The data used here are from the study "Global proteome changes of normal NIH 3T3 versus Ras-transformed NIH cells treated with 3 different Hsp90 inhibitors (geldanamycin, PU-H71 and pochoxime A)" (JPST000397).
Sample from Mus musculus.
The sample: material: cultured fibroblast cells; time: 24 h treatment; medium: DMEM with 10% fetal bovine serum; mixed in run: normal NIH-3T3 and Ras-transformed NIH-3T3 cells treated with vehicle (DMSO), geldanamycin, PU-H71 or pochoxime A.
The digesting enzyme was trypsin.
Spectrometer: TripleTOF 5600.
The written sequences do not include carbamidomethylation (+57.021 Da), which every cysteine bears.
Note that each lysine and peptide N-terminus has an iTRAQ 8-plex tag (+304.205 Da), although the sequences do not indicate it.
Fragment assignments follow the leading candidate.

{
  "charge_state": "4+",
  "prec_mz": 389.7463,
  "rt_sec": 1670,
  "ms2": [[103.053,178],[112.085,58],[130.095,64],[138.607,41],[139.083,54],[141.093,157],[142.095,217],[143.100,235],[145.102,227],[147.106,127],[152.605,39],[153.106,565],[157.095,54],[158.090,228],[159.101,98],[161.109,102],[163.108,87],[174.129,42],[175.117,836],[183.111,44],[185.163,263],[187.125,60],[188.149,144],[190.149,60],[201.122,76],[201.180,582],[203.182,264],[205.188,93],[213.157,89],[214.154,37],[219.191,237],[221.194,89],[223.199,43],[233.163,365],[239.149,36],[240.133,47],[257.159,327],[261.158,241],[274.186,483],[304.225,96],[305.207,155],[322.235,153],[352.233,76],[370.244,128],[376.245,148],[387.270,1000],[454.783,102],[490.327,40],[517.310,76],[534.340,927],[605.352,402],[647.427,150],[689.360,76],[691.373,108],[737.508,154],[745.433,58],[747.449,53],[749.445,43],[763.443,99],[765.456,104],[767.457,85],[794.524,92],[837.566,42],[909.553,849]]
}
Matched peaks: y_1 175.12, y_2 274.19, y_3 387.27, y_4 534.34, y_5 647.43, b_1 737.51, b_2 794.52, b_3 909.55, y_1-NH3 158.09, y_2-NH3 257.16, y_3-NH3 370.24, y_4-NH3 517.31, y_6-NH3 745.43, int(LV-CO) 185.16, int(LV) 213.16, int(IF-CO) 233.16, int(IF) 261.16, imm(R-NH3) 112.09
Match: KGDIFLVR
Certainty: 99%
Molecular formula: C58[13C]14H122N18[15N]2O17; Calculated monoisotopic mass: 1554.9707 Da; Precursor error: -9.4 ppm; Bonds covered: 7 of 7; Protein: Transitional endoplasmic reticulum ATPase (Vcp, Q01853); Measured neutral mass: 1554.956 Da; Order not fixed by the main ion series: none